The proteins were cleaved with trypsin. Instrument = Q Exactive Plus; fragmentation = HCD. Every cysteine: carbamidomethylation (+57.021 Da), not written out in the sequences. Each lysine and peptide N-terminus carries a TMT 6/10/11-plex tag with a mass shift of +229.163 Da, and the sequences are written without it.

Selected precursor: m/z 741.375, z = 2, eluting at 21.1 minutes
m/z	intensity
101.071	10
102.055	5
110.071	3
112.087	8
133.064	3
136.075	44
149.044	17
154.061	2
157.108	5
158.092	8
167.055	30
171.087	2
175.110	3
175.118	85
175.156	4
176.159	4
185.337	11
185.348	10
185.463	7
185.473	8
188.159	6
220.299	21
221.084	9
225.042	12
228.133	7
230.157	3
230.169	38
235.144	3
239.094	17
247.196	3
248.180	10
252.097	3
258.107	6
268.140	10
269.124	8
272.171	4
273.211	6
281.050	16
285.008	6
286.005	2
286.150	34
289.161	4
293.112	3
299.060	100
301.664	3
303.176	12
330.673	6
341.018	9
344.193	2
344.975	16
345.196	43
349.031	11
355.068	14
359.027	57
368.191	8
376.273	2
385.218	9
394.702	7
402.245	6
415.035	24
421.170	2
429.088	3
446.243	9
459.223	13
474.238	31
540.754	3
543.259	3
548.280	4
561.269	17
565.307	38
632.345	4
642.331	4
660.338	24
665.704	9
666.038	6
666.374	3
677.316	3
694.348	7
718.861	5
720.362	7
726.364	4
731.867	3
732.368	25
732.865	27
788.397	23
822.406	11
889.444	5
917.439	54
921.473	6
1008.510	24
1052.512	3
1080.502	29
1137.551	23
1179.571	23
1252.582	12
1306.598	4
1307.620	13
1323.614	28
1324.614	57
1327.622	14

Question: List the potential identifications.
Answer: DESVQEYVQR
Probability correct: 99%

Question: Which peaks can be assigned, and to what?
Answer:
  101.071 immonium Q
  102.055 immonium E
  112.087 immonium R-NH3
  136.075 immonium Y
  157.108 y1-H2O
  158.092 y1-NH3
  175.118 y1
  228.133 int VQ
  230.169 cleaved tag
  258.107 int QE
  286.150 y2-NH3
  293.112 int EY
  303.176 y2
  345.196 b1
  385.218 y3-NH3
  402.245 y3
  421.170 int QEY
  446.243 a2
  474.238 b2
  543.259 b3-H2O
  548.280 y4-NH3
  561.269 b3
  565.307 y4
  632.345 a4
  642.331 b4-H2O
  660.338 b4
  694.348 y5
  732.368 parent-H2O 2+
  732.865 parent-NH3 2+
  788.397 b5
  822.406 y6
  889.444 a6
  917.439 b6
  921.473 y7
  1008.510 y8
  1052.512 a7
  1080.502 b7
  1137.551 y9
  1179.571 b8
  1307.620 b9